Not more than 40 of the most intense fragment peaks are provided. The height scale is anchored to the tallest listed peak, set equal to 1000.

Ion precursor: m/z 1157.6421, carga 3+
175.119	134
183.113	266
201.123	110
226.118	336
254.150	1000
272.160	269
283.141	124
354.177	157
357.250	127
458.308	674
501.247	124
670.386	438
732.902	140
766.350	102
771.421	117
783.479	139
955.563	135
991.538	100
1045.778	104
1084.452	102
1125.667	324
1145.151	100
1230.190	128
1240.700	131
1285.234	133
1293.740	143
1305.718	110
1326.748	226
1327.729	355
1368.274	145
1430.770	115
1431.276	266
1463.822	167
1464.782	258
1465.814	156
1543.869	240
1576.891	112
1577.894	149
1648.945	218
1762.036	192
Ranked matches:
- LSALPQGAFQGLGELQVLALHSN(deam)GLTALPDGLLR	0.90
Mods: deamidation on N23
Theoretical neutral mass: 3469.8933 Da
Explained intensity: 68%
Cleavages seen: 14 of 33
Protein match: Platelet glycoprotein V (GP5, P40197)
Position in protein: 327-360
Protein's organism: Homo sapiens
Observed mass: 3469.904 Da
Order not shown by the fragments: L1-S2, L4-Q6, G7-F9, Q10-A19, G24-L25, T26-A27, P29-D30, G31-L33
Fragment matches: y1 at 175.119, b2-H2O at 183.113, b2 at 201.123, internal-PQ at 226.118, b3-H2O at 254.150, b3 at 272.160, internal-PQG at 283.141, internal-PQGA at 354.177, y4 at 458.308, internal-PQGAF at 501.247, y6 at 670.386, y14^2+ at 732.902, y7 at 783.479, y9 at 955.563, y11 at 1125.667, y12 at 1240.700, y25^2+ at 1293.740, y13 at 1327.729, y28^2+ at 1431.276, y14 at 1464.782, y15 at 1577.894

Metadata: Sample origin: Homo sapiens. The enzyme used for digestion was trypsin. For these spectra the fragmentation method was HCD.